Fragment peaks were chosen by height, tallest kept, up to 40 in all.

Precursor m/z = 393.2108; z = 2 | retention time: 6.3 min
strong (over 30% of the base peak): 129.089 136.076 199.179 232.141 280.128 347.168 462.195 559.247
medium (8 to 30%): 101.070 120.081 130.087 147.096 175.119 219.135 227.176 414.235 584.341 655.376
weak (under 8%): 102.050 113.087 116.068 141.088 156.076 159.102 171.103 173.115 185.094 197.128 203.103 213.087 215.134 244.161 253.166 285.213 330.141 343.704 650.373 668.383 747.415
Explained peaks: [(175.119, "y1 +R"), (232.141, "y2 +G"), (347.168, "y3 +D"), (462.195, "y4 +D"), (559.247, "y5 +P"), (280.128, "y5^2"), (227.176, "b2 +IL"), (330.141, "y3-17"), (199.179, "a2"), (213.087, "internal PD")]
Assignment: ILPDDGR, 99%
Modifications: none
Explained intensity: 54%
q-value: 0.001
Measured neutral mass: 784.407 Da

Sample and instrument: The proteins underwent trypsin digestion.